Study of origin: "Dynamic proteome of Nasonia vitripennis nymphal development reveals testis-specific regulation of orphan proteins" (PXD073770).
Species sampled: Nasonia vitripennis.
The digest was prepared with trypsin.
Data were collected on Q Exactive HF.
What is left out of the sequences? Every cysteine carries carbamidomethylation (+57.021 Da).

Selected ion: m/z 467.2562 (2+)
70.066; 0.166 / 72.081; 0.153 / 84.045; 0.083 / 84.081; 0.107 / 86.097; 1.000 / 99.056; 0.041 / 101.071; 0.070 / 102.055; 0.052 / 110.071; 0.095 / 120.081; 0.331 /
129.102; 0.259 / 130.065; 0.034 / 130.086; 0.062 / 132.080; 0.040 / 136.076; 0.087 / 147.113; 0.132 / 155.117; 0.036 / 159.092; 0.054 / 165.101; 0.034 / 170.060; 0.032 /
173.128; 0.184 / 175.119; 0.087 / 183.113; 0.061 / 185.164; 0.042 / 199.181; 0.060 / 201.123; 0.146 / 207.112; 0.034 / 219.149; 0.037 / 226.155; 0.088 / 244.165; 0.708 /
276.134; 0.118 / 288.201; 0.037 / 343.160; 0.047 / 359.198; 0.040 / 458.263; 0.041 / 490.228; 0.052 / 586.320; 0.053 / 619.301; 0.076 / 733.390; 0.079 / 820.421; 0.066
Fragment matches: 70.066: imm(P); 72.081: imm(V); 84.045: imm(Q-NH3); 84.081: imm(K-NH3); 86.097: imm(L/I); 101.071: imm(Q); 120.081: imm(F); 129.102: y1-H2O; 130.086: y1-NH3; 147.113: y1; 173.128: a2; 183.113: b2-H2O; 201.123: b2; 226.155: y2-H2O; 244.165: y2; 276.134: FQ internal; 343.160: QVD internal; 359.198: y3; 458.263: y4; 490.228: FQVD internal; 586.320: y5; 733.390: y6; 820.421: y7
Suggested sequence: LSFQVDPK
Reliability: 0.99
Monoisotopic mass: 932.4967 Da | Precursor error: +1.2 ppm | Matched intensity: 82% | Cleavages seen: 7 of 7 | Neutral mass: 932.498 Da